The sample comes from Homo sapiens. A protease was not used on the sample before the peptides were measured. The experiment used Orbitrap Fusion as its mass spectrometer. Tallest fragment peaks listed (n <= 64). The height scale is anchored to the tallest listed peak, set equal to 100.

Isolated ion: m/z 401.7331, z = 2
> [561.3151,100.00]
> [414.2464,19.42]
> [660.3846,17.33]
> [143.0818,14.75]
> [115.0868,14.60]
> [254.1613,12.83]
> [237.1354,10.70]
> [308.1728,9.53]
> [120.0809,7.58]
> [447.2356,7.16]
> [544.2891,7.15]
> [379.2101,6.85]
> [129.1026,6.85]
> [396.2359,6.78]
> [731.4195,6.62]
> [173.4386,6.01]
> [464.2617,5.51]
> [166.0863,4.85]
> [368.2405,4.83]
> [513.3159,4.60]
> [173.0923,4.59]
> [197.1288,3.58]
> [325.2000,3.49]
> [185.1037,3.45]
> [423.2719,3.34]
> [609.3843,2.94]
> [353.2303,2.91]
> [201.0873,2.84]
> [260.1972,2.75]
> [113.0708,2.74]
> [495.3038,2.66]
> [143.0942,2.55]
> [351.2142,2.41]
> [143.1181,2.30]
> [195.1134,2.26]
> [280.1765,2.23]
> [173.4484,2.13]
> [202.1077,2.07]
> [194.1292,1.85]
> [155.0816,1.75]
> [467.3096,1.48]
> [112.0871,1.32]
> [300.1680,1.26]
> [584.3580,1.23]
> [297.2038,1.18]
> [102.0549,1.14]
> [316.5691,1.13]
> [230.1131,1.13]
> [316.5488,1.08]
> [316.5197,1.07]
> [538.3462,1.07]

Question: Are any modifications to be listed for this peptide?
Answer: No reportable modification.

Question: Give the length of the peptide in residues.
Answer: 8 residues long.

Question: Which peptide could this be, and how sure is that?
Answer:
1) AAVPRAAF	almost certain, 99%

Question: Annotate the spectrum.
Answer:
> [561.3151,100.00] [y5]
> [414.2464,19.42] [?]
> [660.3846,17.33] [y6]
> [143.0818,14.75] [b2]
> [115.0868,14.60] [a2]
> [254.1613,12.83] [int. PR]
> [237.1354,10.70] [?]
> [308.1728,9.53] [?]
> [120.0809,7.58] [imm F]
> [447.2356,7.16] [y4-NH3]
> [544.2891,7.15] [y5-NH3]
> [379.2101,6.85] [?]
> [129.1026,6.85] [?]
> [396.2359,6.78] [int. PRAA]
> [731.4195,6.62] [y7]
> [173.4386,6.01] [?]
> [464.2617,5.51] [y4]
> [166.0863,4.85] [y1]
> [368.2405,4.83] [?]
> [513.3159,4.60] [?]
> [173.0923,4.59] [?]
> [197.1288,3.58] [int. VP]
> [325.2000,3.49] [int. PRA]
> [185.1037,3.45] [?]
> [423.2719,3.34] [?]
> [609.3843,2.94] [?]
> [353.2303,2.91] [int. VPR]
> [201.0873,2.84] [?]
> [260.1972,2.75] [?]
> [113.0708,2.74] [?]
> [495.3038,2.66] [b5]
> [143.0942,2.55] [?]
> [351.2142,2.41] [?]
> [143.1181,2.30] [?]
> [195.1134,2.26] [?]
> [280.1765,2.23] [?]
> [173.4484,2.13] [?]
> [202.1077,2.07] [?]
> [194.1292,1.85] [?]
> [155.0816,1.75] [?]
> [467.3096,1.48] [a5]
> [112.0871,1.32] [imm R-NH3]
> [300.1680,1.26] [?]
> [584.3580,1.23] [?]
> [297.2038,1.18] [?]
> [102.0549,1.14] [?]
> [316.5691,1.13] [?]
> [230.1131,1.13] [?]
> [316.5488,1.08] [?]
> [316.5197,1.07] [?]
> [538.3462,1.07] [?]

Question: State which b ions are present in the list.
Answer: b2 and b5.

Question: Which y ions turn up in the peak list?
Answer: y1, y4, y5, y6 and y7.

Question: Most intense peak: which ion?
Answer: The signal at m/z 561.3151 corresponds to y5, namely the last 5 residues (PRAAF), charge 1+.

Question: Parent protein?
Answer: Endoplasmic reticulum resident protein 29 (ERP29, P30040), residues 3 to 10.